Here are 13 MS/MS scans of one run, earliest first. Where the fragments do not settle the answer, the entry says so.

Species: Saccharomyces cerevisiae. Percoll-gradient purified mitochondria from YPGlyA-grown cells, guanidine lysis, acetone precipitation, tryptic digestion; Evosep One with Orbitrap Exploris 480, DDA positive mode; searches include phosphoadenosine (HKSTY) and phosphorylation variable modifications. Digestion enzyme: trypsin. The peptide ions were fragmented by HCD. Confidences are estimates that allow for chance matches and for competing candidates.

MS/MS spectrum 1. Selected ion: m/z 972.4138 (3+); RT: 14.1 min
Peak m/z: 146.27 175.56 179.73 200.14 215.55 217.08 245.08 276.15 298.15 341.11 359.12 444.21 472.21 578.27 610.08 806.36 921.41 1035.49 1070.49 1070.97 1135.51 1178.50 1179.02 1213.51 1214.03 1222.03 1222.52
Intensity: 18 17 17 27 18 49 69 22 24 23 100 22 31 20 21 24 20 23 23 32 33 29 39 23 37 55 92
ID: DENISSENSEEN(deam)TSDKTLDNNAGSSEK
ID confidence: tentative, 40%
Alternative assignments: DENISSEN(deam)SEENTSDKTLDNNAGSSEK (tentative, 40%)
The fragments leave the site open.
Peak identities for the first candidate: a2 at 217.08 | b2 at 245.08 | y2 at 276.15 | b3-H2O at 341.11 | b3 at 359.12 | a4 at 444.21 | b4 at 472.21 | y6 at 578.27 | y8 at 806.36 | y9 at 921.41 | y20++ at 1070.97 | y11 at 1135.51 | y22++ at 1179.02 | y23-H2O++ at 1213.51 | y23-NH3++ at 1214.03 | y23++ at 1222.52

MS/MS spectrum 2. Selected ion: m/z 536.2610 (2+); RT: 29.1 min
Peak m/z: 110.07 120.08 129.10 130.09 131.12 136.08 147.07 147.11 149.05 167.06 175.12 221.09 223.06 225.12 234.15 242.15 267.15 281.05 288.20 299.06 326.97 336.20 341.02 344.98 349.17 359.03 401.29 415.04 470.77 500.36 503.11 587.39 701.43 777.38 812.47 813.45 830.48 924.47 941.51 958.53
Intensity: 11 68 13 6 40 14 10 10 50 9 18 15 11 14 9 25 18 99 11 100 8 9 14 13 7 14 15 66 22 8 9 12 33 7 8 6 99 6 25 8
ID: FFNNSLN(deam)SK
ID confidence: tentative, 60%
Alternative assignments: FFN(deam)NSLNSK (speculative, 5%); FFNN(deam)SLNSK (speculative, 5%)
The fragments leave the site open.
Peak identities for the first candidate: immonium F at 120.08 | y1-H2O at 129.10 | y1-NH3 at 130.09 | y1 at 147.11 | y2 at 234.15 | a2 at 267.15 | y3 at 349.17 | y7 at 777.38

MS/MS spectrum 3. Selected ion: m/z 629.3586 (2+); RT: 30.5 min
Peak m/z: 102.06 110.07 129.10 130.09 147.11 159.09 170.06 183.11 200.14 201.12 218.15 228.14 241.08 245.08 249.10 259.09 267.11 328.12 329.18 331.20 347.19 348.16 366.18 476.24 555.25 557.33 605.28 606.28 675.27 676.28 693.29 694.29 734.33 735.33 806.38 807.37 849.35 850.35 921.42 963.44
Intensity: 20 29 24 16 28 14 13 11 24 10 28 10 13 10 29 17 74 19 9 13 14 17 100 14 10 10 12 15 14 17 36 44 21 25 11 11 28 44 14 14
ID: VLHNFLTTPSK via the M+1 peak
ID confidence: speculative, 30%
Alternative assignments: none found
Peak identities: immonium H at 110.07 | y1-H2O at 129.10 | y1-NH3 at 130.09 | y1 at 147.11 | y3 at 331.20

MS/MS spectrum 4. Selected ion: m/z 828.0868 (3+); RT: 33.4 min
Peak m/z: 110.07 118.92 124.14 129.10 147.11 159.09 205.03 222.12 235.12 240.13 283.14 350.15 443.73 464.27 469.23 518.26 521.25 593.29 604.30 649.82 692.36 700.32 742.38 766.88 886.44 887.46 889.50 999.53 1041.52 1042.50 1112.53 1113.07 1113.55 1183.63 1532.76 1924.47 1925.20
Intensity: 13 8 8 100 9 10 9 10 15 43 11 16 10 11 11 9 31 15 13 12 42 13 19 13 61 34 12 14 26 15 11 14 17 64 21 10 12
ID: EKPMLHNVPHDPSLPGQWEAAK via the M+1 peak
ID confidence: good, 85%
Alternative assignments: EKPMLHN(deam)VPHDPSLPGQWEAAK (speculative, 5%)
The extra dalton could be deamidation or an isotope peak.
Peak identities for the first candidate: immonium H at 110.07 | y1-H2O at 129.10 | y1 at 147.11 | immonium W at 159.09 | b2-H2O at 240.13 | int. PHD at 350.15 | y8++ at 443.73 | int. LHNV at 464.27 | int. PMLHN at 593.29 | y5 at 604.30 | b11++ at 649.82 | int. PMLHNV at 692.36 | y14++ at 766.88 | y8 at 886.44 | y9 at 999.53 | y11 at 1183.63 | y14 at 1532.76

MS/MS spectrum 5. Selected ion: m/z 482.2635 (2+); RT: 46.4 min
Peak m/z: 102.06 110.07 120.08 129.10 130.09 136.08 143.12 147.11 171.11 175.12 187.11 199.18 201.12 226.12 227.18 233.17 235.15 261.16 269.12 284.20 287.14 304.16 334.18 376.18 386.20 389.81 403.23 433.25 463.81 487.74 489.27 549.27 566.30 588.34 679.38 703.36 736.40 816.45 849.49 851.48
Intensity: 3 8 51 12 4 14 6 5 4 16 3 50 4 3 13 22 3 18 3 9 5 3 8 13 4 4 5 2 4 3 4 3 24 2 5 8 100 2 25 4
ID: FLDVLNN(deam)K
ID confidence: fair, 70%
Alternative assignments: FLDVLN(deam)NK (speculative, 25%)
The fragments leave the site open.
Peak identities for the first candidate: immonium F at 120.08 | y1-H2O at 129.10 | y1-NH3 at 130.09 | y1 at 147.11 | a2 at 233.17 | b2 at 261.16 | b3 at 376.18 | y4 at 489.27 | b5 at 588.34 | y6 at 703.36 | y7 at 816.45

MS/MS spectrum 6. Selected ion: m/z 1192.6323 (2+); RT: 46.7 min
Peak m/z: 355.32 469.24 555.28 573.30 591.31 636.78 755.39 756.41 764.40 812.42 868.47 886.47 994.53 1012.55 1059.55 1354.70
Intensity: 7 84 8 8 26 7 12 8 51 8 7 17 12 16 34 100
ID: NGEGQRLIARFITDGLAHESAK via the M+1 peak
ID confidence: tentative, 60%
Alternative assignments: none found
Peak identities: b7 at 755.39 | y8 at 812.42 | b8 at 868.47

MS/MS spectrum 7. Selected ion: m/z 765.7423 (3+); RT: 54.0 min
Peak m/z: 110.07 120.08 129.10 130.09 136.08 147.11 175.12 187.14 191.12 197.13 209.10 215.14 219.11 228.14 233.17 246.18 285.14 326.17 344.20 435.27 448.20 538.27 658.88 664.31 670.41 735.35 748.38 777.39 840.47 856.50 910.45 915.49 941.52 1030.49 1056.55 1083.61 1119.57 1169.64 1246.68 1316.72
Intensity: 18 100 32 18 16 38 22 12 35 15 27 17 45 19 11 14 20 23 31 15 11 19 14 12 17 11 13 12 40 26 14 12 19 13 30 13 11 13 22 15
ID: AHEQSSIPEPLKESIFNQLK
ID confidence: tentative, 50%
Alternative assignments: none found
Peak identities: immonium H at 110.07 | immonium F at 120.08 | y1-H2O at 129.10 | y1-NH3 at 130.09 | y1 at 147.11 | b2 at 209.10 | b4-H2O at 448.20 | y11++ at 658.88 | b7-H2O at 735.35 | y16++ at 915.49

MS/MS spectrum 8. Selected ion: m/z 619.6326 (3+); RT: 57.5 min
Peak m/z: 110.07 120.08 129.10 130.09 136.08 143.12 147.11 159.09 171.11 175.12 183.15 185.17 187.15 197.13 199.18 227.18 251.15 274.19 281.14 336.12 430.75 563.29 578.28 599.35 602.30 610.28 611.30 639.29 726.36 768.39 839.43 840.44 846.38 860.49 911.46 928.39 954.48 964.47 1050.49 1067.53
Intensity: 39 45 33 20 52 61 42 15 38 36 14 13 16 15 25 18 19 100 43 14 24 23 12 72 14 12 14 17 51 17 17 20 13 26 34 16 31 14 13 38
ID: LHMYNDATALYGDMLK via the M+1 peak
ID confidence: good, 90%
Alternative assignments: none found
Peak identities: immonium H at 110.07 | y1-H2O at 129.10 | y1-NH3 at 130.09 | immonium Y at 136.08 | y1 at 147.11 | b2 at 251.15 | int. YGD at 336.12 | y5 at 563.29 | y6 at 726.36 | y7 at 839.43 | y7 13C at 840.44 | b15-H2O++ at 846.38 | b8-H2O at 928.39

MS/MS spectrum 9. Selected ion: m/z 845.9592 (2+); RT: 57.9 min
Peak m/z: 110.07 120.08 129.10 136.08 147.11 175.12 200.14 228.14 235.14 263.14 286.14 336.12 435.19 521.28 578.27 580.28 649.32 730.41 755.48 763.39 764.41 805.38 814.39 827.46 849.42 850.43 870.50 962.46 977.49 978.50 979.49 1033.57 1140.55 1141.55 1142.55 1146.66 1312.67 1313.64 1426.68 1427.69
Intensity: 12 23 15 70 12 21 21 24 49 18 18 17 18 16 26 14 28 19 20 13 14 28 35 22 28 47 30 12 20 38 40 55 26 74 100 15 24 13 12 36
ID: NLDTTLYN(deam)VVVVSPR
ID confidence: fair, 80%
Alternative assignments: none found
Peak identities: immonium Y at 136.08 | y1 at 175.12 | a2 at 200.14 | b2 at 228.14 | y7 at 755.48 | y8 at 870.50 | y9 at 1033.57 | y10 at 1146.66

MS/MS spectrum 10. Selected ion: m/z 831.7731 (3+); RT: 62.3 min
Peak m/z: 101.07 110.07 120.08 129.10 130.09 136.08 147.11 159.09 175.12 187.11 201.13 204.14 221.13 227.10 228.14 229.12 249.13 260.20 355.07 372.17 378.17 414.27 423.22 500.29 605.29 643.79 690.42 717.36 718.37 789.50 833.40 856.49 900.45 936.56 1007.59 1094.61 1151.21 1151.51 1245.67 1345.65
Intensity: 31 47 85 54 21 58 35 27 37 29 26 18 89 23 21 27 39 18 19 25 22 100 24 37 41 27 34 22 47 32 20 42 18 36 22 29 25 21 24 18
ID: SFHNEKPETESLSAFVYLPGLK
ID confidence: good, 90%
Alternative assignments: none found
Peak identities: immonium H at 110.07 | immonium F at 120.08 | y1-H2O at 129.10 | y1-NH3 at 130.09 | immonium Y at 136.08 | y1 at 147.11 | int. SL at 201.13 | int. PE at 227.10 | y2 at 260.20 | b3 at 372.17 | y4 at 414.27 | b11++ at 643.79 | y6 at 690.42 | y7 at 789.50 | y8 at 936.56 | y9 at 1007.59 | y10 at 1094.61

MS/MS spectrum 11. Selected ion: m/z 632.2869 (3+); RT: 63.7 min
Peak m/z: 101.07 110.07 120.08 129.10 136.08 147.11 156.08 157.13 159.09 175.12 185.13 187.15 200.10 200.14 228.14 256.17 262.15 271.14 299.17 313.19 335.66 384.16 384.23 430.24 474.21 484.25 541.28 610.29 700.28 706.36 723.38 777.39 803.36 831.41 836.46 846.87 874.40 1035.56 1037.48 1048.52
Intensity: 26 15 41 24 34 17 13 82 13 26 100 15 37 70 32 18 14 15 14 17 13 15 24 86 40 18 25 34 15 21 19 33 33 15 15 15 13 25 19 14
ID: unidentified

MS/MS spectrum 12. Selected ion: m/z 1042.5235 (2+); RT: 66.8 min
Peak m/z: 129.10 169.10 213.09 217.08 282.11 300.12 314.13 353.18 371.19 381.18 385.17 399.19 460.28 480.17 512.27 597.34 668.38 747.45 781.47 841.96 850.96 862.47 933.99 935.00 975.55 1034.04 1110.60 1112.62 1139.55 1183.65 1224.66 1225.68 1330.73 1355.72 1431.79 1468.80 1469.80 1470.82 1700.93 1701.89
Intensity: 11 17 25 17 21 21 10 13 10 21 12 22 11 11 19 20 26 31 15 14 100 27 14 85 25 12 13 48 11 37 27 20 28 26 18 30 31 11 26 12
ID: SEPDSVLMNSEILAHAIEK via the M+1 peak
ID confidence: firm, 99%
Alternative assignments: none found
Peak identities: y1-H2O at 129.10 | b2 at 217.08 | int. PDS-H2O at 282.11 | int. PDS at 300.12 | b3 at 314.13 | int. PDSV at 399.19 | y4 at 460.28 | int. PDSVL at 512.27 | y5 at 597.34 | y6 at 668.38 | y17++ at 933.99 | y10 at 1110.60 | y11 at 1224.66 | y12 at 1355.72 | y13 at 1468.80 | y13 13C at 1469.80

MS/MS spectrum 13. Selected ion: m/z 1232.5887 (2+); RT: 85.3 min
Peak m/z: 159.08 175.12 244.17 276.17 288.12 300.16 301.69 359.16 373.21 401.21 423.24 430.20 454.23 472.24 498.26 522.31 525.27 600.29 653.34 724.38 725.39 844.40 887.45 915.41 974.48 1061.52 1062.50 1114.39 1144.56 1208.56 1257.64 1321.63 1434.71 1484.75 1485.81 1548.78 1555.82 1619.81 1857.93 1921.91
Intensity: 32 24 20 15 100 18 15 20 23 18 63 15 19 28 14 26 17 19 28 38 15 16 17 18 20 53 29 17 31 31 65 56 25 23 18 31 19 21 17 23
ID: TGEIAAGDEANILM(ox)SSYAMVFTR via the M+1 peak
ID confidence: firm, 99%
Alternative assignments: none found
Peak identities: b2 at 159.08 | y1 at 175.12 | y2 at 276.17 | b3 at 288.12 | int. GEI at 300.16 | a4 at 373.21 | b4 at 401.21 | y3 at 423.24 | b5-H2O at 454.23 | b5 at 472.24 | y4 at 522.31 | b6-H2O at 525.27 | y5 at 653.34 | y6 at 724.38 | y7 at 887.45 | b10 at 915.41 | y8 at 974.48 | y9 at 1061.52 | y21-NH3++ at 1144.56 | y10 at 1208.56 | y11-CH4SO at 1257.64 | y11 at 1321.63 | y12 at 1434.71 | y13 at 1548.78 | y14 at 1619.81